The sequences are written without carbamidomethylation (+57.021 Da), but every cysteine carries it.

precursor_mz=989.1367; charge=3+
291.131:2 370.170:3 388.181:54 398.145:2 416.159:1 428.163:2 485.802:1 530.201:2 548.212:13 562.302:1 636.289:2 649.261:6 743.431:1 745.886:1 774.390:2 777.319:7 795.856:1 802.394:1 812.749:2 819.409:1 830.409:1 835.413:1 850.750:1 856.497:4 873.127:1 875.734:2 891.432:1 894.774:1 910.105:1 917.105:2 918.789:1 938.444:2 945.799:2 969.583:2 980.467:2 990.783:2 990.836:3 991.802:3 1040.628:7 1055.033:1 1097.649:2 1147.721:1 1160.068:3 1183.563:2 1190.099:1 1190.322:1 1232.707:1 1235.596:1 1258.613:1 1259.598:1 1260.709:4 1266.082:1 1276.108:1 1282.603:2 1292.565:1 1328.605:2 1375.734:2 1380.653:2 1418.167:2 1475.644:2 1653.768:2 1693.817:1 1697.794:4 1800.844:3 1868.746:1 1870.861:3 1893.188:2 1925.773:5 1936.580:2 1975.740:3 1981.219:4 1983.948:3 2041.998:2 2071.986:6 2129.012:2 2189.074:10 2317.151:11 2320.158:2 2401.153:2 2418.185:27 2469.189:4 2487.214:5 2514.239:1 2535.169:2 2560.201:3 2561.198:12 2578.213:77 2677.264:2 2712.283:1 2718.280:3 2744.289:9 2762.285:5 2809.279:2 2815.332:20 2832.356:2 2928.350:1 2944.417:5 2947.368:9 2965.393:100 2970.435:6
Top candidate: RPYGVGLLIAGYDDM(ox)GPHIFQTCPSAN - high, 99%
PTMs: oxidation on M15; Chemical formula: C131H197N35O40S2; Monoisotopic mass: 2964.3898 Da; Precursor error: -0.5 ppm; Share of listed intensity explained: 75%; Bond coverage: 19 of 26; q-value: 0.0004; Source protein: Proteasome subunit alpha type-1 (Psma1, Q9R1P4); Protein positions: 126-152; Taxon: Mus musculus; Neutral mass: 2964.388 Da; Peptide ends: one end was not made by the enzyme
Peak assignments: precursor at 2965.393, b23 at 2578.213, y4 at 388.181, b22 at 2418.185, b26-H2O at 2815.332, y5 at 548.212, b23-NH3 at 2561.198, b21 at 2317.151, b20 at 2189.074, b25-H2O at 2744.289, b10 at 1040.628, y7 at 777.319, y6 at 649.261, y17 at 1925.773, b25 at 2762.285, b12 at 1260.709, b8 at 856.497, b23-H2O at 2560.201, y4-H2O at 370.170, b9 at 969.583, b19 at 2041.998, y12 at 1328.605, b22-NH3 at 2401.153, y13 at 1475.644, b11 at 1097.649, b13 at 1375.734, y26 at 2809.279, y5-H2O at 530.201, y3 at 291.131, y11++ at 636.289, a12 at 1232.707, b15++ at 819.409, y25 at 2712.283, b14++ at 745.886, y16 at 1868.746, int CPSA at 416.159, y24-H2O++ at 1266.082, b7 at 743.431

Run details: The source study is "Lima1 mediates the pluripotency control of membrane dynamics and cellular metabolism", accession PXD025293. The sample is from Mus musculus. Sample conditions: treatment: proximity-dependent biotinylation of Lima1 interactors; extract: anti-biotin antibody enrichment of biotinylated peptides. Enzyme used for proteolysis: trypsin. Source instrument: timsTOF Pro. Charge deconvolution was applied to those fragments whose charge was readable.